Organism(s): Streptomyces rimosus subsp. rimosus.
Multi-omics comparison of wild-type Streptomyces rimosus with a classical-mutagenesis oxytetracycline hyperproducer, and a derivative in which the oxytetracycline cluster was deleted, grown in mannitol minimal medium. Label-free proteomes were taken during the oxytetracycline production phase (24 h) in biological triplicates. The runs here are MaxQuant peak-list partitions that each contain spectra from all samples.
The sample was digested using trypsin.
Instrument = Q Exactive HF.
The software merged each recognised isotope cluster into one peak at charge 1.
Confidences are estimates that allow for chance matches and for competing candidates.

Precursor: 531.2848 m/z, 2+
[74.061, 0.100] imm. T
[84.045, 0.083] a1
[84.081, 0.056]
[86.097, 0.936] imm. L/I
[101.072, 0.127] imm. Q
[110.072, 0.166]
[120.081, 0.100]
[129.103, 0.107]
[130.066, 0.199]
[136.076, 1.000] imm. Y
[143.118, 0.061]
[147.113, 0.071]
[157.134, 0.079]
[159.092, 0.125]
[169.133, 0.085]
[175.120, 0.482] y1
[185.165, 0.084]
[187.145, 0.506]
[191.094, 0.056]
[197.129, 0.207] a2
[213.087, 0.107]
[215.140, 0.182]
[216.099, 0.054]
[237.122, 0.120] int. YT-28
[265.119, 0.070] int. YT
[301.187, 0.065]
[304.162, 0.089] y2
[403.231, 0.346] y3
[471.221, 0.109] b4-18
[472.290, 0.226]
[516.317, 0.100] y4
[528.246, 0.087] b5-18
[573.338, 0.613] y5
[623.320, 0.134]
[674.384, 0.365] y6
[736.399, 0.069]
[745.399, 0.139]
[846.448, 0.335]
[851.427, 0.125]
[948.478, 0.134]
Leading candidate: (-17.03)-QIYTGIVER 99%
PTMs: cyclisation to pyroglutamate on the N-terminus | Monoisotopic mass: 1060.5553 Da | Cleavages seen: 6 of 8 | Measured neutral mass: 1060.555 Da